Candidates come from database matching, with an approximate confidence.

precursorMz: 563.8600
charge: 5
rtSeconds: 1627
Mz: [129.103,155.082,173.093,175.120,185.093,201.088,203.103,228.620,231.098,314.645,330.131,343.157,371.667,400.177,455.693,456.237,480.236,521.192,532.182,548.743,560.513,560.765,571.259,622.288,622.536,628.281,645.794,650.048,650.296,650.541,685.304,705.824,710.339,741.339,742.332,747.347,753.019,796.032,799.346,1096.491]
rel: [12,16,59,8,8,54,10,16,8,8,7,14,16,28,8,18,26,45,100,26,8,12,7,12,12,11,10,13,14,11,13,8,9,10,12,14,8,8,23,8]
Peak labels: a2 = 173.09, y1 = 175.12, b2 = 201.09, int. ET-CO = 203.10, y4++ = 228.62, int. ET = 231.10, y6++ = 314.65, b3 = 330.13, y7++ = 343.16, y8++ = 371.67, y9++ = 400.18, y10-H2O++ = 455.69, y4 = 456.24, y12++ = 548.74, y5 = 571.26, y6 = 628.28, y7 = 685.30, y15++ = 705.82, y16++ = 741.34, y8 = 742.33, y9 = 799.35, y12 = 1096.49
Top hit: AEETEQM[Oxidation]IEKEAGKEPAEGGGGDGSHR
Confidence: fairly high, 90%
Chemical formula: C112H179N35O48S | Share of listed intensity explained: 52% | Bond coverage: 12 of 26 | Taxon: Homo sapiens | Precursor neutral mass: 2814.264 Da | Residues whose order the peaks leave open: A1-E2, T4-E11, G13-E15, P16-E18, G24-H26

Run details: Organism of origin: Homo sapiens. The proteins had been digested by trypsin. How were the ions fragmented? By HCD.